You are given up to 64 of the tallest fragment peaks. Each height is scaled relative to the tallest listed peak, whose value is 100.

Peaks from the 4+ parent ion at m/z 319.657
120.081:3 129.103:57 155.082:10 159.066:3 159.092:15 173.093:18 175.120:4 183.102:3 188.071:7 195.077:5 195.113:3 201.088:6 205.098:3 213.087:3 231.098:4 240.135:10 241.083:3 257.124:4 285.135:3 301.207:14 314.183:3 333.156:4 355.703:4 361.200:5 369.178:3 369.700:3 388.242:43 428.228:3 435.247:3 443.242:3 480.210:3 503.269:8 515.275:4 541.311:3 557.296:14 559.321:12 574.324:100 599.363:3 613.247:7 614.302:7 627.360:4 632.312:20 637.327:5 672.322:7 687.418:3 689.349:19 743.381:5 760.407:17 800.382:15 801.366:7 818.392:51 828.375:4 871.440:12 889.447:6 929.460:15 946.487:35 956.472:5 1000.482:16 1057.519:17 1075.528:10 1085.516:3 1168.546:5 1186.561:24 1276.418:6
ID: AEEKEDGRRW, 99%
Mods: none; Explained intensity: 50%; Bond coverage: 7 of 9; Protein: BCL2/adenovirus E1B 19 kDa protein-interacting protein 2 (BNIP2, Q12982); Protein's organism: Homo sapiens; Order not fixed by the main ion series: A1-E2, G7-R8
Assigned peaks: Imm-W at 159.092, a2 at 173.093, b2 at 201.088, y1 at 205.098, b5-H2O++ at 285.135, y2 at 361.200, y4-NH3 at 557.296, y4 at 574.324, y5-NH3 at 672.322, y5 at 689.349, y6-H2O at 800.382, y6-NH3 at 801.366, y6 at 818.392, y7-NH3 at 929.460, y7 at 946.487, y8-H2O at 1057.519, y8 at 1075.528, y9-H2O at 1186.561

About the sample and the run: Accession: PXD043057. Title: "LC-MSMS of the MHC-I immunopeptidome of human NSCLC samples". The sample material stems from Homo sapiens. Sample details: material: lung tumor tissue; clinical group: non-small cell lung carcinoma; extract: MHC class I immunoprecipitation (W6/32), eluted peptides. Peptides analyzed as is, no protease digest. MS/MS acquired on orbitrap.